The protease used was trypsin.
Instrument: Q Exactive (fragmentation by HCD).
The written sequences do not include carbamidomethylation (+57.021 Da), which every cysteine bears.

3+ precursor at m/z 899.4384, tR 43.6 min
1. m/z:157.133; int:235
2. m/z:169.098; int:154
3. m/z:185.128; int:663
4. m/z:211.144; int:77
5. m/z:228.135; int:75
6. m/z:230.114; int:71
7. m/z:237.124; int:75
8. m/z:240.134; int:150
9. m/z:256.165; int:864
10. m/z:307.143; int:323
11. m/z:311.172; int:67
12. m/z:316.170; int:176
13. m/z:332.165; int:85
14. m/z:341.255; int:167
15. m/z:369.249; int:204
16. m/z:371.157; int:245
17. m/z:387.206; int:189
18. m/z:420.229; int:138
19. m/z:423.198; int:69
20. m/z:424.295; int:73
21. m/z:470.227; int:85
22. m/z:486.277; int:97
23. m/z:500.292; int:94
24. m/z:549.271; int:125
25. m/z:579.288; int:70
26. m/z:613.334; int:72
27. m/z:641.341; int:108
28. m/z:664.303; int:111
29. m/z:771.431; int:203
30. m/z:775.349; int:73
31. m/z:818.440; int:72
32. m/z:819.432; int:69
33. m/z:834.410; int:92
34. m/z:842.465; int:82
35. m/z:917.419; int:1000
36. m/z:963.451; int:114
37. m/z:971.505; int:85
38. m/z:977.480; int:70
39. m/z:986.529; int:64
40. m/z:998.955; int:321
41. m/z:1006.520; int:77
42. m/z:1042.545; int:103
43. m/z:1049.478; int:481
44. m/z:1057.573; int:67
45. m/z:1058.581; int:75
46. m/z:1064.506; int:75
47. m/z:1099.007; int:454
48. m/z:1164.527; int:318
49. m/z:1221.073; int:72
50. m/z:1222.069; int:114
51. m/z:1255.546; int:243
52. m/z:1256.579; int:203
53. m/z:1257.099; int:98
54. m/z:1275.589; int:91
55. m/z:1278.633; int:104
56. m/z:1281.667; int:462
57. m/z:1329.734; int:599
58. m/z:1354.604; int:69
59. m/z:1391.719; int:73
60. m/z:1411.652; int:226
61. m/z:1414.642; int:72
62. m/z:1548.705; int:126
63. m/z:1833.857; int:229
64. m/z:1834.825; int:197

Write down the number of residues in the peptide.
24 residues.

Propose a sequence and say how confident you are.
LAALMVTYPSTHGVYEEGIDEICK
Reliability: secure

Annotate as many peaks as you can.
a2: 157.133
b2: 185.128
b3: 256.165
y2: 307.143
internal ALM: 316.170
internal MVT: 332.165
a4: 341.255
b4: 369.249
internal AALM: 387.206
y3: 420.229
internal PSTH: 423.198
b5: 500.292
y4: 549.271
internal PSTHGV: 579.288
y5: 664.303
y7: 834.410
y16 2+: 917.419
y8: 963.451
y17 2+: 998.955
y18 2+: 1049.478
y19 2+: 1099.007
y20 2+: 1164.527
y21 2+: 1221.073
y10: 1255.546
y22 2+: 1256.579
b23 2+: 1275.589
y11: 1354.604
y12: 1411.652
y13: 1548.705
y16: 1833.857

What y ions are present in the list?
y2, y3, y4, y5, y7, y8, y10, y11, y12, y13, y16, y17, y18, y19, y20, y21 and y22.

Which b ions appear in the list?
b2, b3, b4, b5 and b23.

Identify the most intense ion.
At m/z 917.419 the ion is y16 2+, which denotes the last 16 residues (PSTHGVYEEGIDEICK), charge 2+.

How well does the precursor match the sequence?
The expected m/z is 899.4364, making the error +2.2 ppm.